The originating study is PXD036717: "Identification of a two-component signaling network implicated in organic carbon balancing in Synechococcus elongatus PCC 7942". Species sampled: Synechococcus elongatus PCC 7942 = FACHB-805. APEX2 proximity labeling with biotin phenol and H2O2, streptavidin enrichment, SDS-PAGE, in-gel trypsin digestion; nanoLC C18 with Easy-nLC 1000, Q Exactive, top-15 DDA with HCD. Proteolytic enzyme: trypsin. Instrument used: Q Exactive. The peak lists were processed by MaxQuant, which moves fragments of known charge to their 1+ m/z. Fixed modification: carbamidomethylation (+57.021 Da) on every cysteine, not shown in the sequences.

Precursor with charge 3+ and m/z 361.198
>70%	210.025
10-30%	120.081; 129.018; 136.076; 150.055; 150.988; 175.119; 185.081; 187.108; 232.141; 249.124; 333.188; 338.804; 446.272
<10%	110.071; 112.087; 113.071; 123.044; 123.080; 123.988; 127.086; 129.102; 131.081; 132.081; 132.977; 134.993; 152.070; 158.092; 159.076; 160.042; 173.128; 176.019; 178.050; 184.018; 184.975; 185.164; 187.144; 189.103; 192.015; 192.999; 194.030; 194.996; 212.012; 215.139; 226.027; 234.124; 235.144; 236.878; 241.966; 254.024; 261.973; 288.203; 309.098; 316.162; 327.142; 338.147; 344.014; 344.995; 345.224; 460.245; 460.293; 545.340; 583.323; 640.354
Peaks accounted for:
175.119	y1
232.141	y2
345.224	y3
446.272	y4
640.354	y6
158.092	y1-17
187.108	a2
110.071	imm. H
112.087	imm. R-17
Best match: VDVQGHTIGR
Posterior probability: 99%
Alternative assignments: nothing close
Modifications: none
Chemical formula: C45H76N16O15
Calculated mass: 1080.5676 Da
Share of listed intensity explained: 18%
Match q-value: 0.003
From protein: Large ribosomal subunit protein uL3 (rplC, Q31L07)
Location: 108-117
Species: Synechococcus elongatus
Stretches of unproven order: V1-Q4, G5-H6